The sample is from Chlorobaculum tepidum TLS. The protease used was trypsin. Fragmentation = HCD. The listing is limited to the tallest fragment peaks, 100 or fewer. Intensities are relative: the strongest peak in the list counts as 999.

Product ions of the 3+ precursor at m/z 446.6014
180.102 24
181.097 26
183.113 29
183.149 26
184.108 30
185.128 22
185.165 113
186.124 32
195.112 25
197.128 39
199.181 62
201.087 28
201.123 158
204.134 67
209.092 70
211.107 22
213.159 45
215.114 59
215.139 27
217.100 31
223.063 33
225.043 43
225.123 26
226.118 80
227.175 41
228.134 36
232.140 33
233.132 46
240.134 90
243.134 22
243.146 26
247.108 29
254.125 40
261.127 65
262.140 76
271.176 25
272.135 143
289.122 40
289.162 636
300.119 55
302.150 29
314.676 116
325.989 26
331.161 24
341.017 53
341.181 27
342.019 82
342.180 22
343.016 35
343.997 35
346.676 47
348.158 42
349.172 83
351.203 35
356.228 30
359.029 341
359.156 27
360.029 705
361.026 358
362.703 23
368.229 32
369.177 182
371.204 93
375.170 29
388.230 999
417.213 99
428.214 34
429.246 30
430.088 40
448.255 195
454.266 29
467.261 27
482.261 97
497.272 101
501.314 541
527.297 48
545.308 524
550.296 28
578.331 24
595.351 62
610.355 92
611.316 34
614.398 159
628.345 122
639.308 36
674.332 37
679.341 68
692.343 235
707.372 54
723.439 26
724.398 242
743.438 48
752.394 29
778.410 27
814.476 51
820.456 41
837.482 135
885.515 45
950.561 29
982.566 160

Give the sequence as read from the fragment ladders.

The precursor ion at m/z 446.6014 carries charge 3+, so its neutral mass is 1336.782 Da.

We read the y series from the C-terminus, starting from water plus a proton (19.018):
y2 232.140: +213.122 = tentatively G + R, or N + V, order unknown
y3 289.162: +57.022 = G
y4 388.230: +99.068 = V
y5 501.314: +113.084 = L/I
y6 614.398: +113.084 = L/I
y7 743.438: +129.040 = E
y8 814.476: +71.038 = A
y9 885.515: +71.039 = A
y10 982.566: +97.051 = P
The last y ion falls 355.22 short of MH+, which corresponds to a stretch of undetermined residues

We read the b series from the N-terminus, starting from a proton (1.007):
b2 228.134: +227.127 = tentatively A + R, or L/I + N, or Q + V, order unknown
b3 356.228: +128.094 = K
b ion 595.351: +239.123 = a stretch of undetermined residues
b ion 724.398: +129.047 = E
b ion 837.482: +113.084 = L/I
b ion 950.561: +113.079 = L/I

These singly charged ions give only part of the sequence: [gap 227.127]KPAAELLVG[gap 213.122]. Mass does not tell L from I, so L stands for either.

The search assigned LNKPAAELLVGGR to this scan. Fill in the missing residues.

Gap 227.127 -> LN (227.127)
Gap 213.122 -> GR (213.123)
Whole peptide: calculated 1336.783 Da, measured 1336.782.

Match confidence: 0.99
Peak annotations:
- int LV-CO, 185.165
- int LL-CO, 199.181
- int AE, 201.087
- b2-NH3, 211.107
- int LV, 213.159
- y2-NH3, 215.114
- int EL-CO, 215.139
- int EL-H2O, 225.123
- int LL, 227.175
- b2, 228.134
- y2, 232.140
- int PAA, 240.134
- int EL, 243.134
- int NK, 243.146
- y3-NH3, 272.135
- y3, 289.162
- b3, 356.228
- b7^2, 362.703
- int KPAA, 368.229
- int PAAE, 369.177
- y4-NH3, 371.204
- y4, 388.230
- int PAAEL, 482.261
- y5, 501.314
- b6-NH3, 578.331
- b6, 595.351
- y6, 614.398
- b7-NH3, 707.372
- b7, 724.398
- y7, 743.438
- y8, 814.476
- b8-NH3, 820.456
- b8, 837.482
- y9, 885.515
- b9, 950.561
- y10, 982.566
Probably mixed in: SIM(ox)PPFGK, charge 2, m/z 446.73; its peaks: b2 201.123, y2 204.134, b3 348.158, y3 351.203, y4 448.255, y5 545.308, y6 692.343